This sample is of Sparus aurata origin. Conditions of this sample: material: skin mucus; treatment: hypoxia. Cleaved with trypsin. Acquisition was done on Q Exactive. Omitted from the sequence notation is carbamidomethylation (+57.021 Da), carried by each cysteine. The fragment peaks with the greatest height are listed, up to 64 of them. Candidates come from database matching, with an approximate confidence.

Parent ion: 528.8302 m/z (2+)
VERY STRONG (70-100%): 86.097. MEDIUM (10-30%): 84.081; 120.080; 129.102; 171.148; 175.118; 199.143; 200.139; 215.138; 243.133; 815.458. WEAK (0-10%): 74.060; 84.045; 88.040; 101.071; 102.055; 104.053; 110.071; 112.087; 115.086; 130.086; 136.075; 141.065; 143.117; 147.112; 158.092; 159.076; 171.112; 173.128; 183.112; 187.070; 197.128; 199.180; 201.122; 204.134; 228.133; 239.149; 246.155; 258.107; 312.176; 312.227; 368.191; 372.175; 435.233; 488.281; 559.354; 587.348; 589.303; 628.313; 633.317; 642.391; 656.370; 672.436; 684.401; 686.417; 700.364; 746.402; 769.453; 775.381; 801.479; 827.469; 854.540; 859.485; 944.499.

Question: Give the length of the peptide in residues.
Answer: Peptide length = 9 residues.

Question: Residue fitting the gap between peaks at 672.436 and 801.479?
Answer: For a gap of 129.043, the match is glutamate (E), with residue mass 129.043.

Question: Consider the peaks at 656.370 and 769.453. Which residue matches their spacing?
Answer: A gap of 113.083 fits leucine or isoleucine (L/I), residue mass 113.084.

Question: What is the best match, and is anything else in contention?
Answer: VREIASLIR, probability 99%

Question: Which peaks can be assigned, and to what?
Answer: 86.10: immonium L/I; 175.12: y1; 84.05: immonium E-H2O; 769.45: b7; 239.15: b2-NH3; 801.48: y7; 102.06: immonium E; 559.35: y5; 158.09: y1-NH3; 112.09: immonium R-NH3; 368.19: b3-NH3; 656.37: b6; 672.44: y6